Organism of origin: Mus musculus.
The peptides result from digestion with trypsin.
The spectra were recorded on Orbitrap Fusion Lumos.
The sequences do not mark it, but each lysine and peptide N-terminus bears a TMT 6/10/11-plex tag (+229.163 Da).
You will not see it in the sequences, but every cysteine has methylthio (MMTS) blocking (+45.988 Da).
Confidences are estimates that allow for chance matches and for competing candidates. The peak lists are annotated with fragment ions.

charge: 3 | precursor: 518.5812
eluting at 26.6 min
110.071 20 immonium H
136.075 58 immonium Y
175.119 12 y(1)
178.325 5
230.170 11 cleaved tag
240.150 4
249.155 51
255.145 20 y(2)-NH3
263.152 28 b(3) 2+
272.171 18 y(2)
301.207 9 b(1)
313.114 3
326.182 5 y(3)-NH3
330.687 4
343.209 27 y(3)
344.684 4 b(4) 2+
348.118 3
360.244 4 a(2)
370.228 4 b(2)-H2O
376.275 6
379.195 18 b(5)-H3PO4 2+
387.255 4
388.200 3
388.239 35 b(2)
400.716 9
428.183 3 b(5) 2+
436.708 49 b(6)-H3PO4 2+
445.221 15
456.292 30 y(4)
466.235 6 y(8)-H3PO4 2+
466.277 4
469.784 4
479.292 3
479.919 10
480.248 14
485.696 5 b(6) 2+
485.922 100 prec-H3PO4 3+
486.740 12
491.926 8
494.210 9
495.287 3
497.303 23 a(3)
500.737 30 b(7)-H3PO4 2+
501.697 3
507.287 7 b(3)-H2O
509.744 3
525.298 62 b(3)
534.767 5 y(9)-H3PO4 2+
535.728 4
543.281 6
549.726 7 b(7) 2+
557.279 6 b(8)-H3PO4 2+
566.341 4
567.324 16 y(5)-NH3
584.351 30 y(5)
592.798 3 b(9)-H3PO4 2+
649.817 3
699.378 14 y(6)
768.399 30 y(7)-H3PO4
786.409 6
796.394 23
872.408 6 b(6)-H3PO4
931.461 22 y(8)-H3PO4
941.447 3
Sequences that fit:
  ASHYS(+79.97)DQLAPR: 99%
Mods: phosphorylation on S5
Calculated mass: 1552.7238 Da
Mass error: -1.3 ppm
Backbone bonds with an ion: 10 of 10
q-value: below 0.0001
From protein: Protein transport protein Sec16A (Sec16a, E9QAT4)
Residues: 1241-1251
Taxon: Mus musculus
Stretches of unproven order: none